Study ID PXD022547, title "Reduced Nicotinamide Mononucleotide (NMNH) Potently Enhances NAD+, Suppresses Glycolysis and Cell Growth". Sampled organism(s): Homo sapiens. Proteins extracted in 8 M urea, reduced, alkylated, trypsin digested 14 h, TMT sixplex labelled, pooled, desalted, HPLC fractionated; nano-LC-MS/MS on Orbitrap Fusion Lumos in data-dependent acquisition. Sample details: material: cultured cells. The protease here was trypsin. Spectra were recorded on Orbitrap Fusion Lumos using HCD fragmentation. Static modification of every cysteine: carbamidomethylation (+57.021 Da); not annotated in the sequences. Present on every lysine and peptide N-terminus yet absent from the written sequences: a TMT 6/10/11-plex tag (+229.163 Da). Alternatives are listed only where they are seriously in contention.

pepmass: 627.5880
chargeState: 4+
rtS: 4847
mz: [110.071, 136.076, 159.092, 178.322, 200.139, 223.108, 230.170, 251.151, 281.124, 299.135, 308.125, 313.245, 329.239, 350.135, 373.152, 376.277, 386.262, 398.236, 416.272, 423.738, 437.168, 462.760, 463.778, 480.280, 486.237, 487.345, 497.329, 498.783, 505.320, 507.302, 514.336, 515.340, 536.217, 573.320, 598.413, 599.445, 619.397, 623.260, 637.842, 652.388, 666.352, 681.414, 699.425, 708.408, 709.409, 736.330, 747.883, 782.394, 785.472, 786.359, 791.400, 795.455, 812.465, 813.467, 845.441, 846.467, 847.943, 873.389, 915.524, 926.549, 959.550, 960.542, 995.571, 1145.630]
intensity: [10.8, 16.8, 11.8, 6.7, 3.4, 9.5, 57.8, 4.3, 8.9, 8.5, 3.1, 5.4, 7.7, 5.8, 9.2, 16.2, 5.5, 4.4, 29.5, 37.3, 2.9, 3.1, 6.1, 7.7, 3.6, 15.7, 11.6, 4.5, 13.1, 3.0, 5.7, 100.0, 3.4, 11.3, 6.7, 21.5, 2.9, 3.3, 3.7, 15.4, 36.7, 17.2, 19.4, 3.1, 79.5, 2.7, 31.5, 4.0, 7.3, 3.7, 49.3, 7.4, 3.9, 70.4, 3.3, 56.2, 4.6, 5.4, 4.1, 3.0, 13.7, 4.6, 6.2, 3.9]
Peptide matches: {"VSVPSNLSYGEWLHGFEK": 0.99}
Chemical formula: C111[13C]8H177N25[15N]2O32
Calculated monoisotopic mass: 2506.3262 Da
Bond coverage: 16 of 17
Protein's organism: Homo sapiens
Stretches of unproven order: P4-S5
Fragment annotation: 376.28 = y1, 505.32 = y2, 652.39 = y3, 709.41 = y4, 846.47 = y5, 423.74 = y5^2, 959.55 = y6, 480.28 = y6^2, 1145.63 = y7, 573.32 = y7^2, 637.84 = y8^2, 666.35 = y9^2, 747.88 = y10^2, 791.40 = y11^2, 847.94 = y12^2, 329.24 = b1, 416.27 = b2, 515.34 = b3, 699.43 = b5, 813.47 = b6, 926.55 = b7, 782.39 = y11-H2O^2, 497.33 = b3-H2O, 681.41 = b5-H2O, 795.46 = b6-H2O, 995.57 = b8-H2O, 487.35 = a3, 785.47 = a6, 251.15 = internal-LH, 281.12 = internal-PSN-H2O, 299.14 = internal-PSN, 308.13 = internal-SYG, 350.14 = internal-YGE, 373.15 = internal-GEW, 437.17 = internal-SYGE, 486.24 = internal-GEWL, 536.22 = internal-YGEW, 110.07 = imm. H, 136.08 = imm. Y, 159.09 = imm. W, 230.17 = intact tag